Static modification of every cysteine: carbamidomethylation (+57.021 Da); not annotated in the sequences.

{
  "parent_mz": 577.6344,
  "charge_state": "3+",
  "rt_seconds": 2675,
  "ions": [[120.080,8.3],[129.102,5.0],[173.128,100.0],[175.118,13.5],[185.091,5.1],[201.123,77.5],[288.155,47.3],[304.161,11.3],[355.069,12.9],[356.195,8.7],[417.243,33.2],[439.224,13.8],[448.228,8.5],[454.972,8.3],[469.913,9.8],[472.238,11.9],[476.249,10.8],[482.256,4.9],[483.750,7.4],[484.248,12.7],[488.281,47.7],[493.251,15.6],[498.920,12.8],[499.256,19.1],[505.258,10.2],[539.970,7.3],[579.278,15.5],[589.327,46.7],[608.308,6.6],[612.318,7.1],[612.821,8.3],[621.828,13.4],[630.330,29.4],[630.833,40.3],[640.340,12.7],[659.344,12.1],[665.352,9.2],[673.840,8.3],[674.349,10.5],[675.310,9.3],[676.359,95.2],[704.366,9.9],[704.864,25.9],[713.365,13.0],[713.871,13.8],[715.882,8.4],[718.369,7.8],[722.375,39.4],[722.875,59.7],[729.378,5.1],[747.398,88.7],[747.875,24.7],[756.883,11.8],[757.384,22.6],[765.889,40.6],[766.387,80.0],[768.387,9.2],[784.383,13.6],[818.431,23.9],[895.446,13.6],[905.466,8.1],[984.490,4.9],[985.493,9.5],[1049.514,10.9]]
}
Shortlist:
* SLSPSPLGSSAASTALER	0.99
PTMs: none
Elemental formula: C72H123N21O28
Precursor error: -1.9 ppm
Intensity explained: 66%
Bond coverage: 14 of 17
Protein match: F-BAR domain only protein 1 (FCHO1, O14526)
Protein positions: 583-600
Protein's organism: Homo sapiens
Order not fixed by the main ion series: S1-L2, P6-L7, G8-S9
Peak labels: 173.13 = a2 | 175.12 = y1 | 185.09 = internal-SP | 201.12 = b2 | 288.16 = b3 | 304.16 = y2 | 417.24 = y3 | 472.24 = b5 | 488.28 = y4 | 589.33 = y5 | 630.33 = y13++ | 630.83 = y13++ iso1 | 673.84 = y14++ | 676.36 = y6 | 713.37 = y15-H2O++ | 713.87 = y15-H2O++ iso1 | 722.38 = y15++ | 722.88 = y15++ iso1 | 729.38 = y7-H2O | 747.40 = y7 | 756.88 = y16-H2O++ | 757.38 = y16-NH3++ | 765.89 = y16++ | 818.43 = y8 | 895.45 = b10-H2O | 905.47 = y9 | 984.49 = b11 | 1049.51 = y11

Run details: The sample derives from Homo sapiens. For digestion, trypsin was used. Ion dissociation was performed by HCD.